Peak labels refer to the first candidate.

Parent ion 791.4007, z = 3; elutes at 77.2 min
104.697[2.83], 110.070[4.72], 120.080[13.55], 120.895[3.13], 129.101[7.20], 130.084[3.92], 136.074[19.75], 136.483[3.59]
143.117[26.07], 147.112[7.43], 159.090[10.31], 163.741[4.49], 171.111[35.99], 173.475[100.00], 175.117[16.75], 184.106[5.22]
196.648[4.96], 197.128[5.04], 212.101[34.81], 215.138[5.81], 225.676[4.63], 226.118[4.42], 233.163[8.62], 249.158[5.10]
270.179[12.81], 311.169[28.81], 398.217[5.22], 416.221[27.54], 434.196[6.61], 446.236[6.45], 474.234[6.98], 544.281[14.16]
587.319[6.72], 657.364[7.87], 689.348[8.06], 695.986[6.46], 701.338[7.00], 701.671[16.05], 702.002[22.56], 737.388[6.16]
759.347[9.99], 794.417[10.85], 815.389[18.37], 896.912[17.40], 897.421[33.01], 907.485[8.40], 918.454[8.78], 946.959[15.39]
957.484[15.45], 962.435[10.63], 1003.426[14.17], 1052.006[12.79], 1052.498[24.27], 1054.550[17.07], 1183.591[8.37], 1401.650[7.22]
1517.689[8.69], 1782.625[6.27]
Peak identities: {"b(2)": 171.111, "y(15)^2+ isotope": 897.421, "int(VPN)": 311.169, "y(4)": 416.221, "a(2)": 143.117, "y(18)^2+ isotope": 1052.498, "y(18)^3+ isotope": 702.002, "imm. Y": 136.074, "y(14)^2+": 815.389, "y(15)^2+": 896.912, "y(1)": 175.117, "y(18)^3+": 701.671, "y(8)": 957.484, "y(5)": 544.281, "b(3)": 270.179, "y(18)^2+": 1052.006, "y(7)": 794.417, "y(6)": 657.364, "y(12)": 1401.650, "y(12)^2+": 701.338, "int(PNVY)": 474.234, "y(4)-18": 398.217, "imm. H": 110.070}
Best candidate: AVVPNVYLDDDTIYHLQPSGR (99%)
Modified residues: none
Chemical formula: C106H162N28O34
Theoretical neutral mass: 2371.1808 Da
Bonds covered: 11 of 20
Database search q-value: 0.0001
Precursor neutral mass: 2371.180 Da
Order taken from the database: A1-V2, P4-V6, L8-D9, D10-I13, P18-G20

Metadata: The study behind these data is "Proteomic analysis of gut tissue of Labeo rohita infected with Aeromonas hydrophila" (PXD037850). The sample was sourced from Labeo rohita. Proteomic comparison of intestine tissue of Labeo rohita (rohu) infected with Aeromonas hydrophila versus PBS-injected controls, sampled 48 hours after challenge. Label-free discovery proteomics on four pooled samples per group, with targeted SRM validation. Sample details: material: intestine tissue; treatment: vehicle (PBS injection); time: 48 hours post infection. Protein digestion was performed with trypsin. Instrument used: Orbitrap Fusion. Fragmentation used: HCD.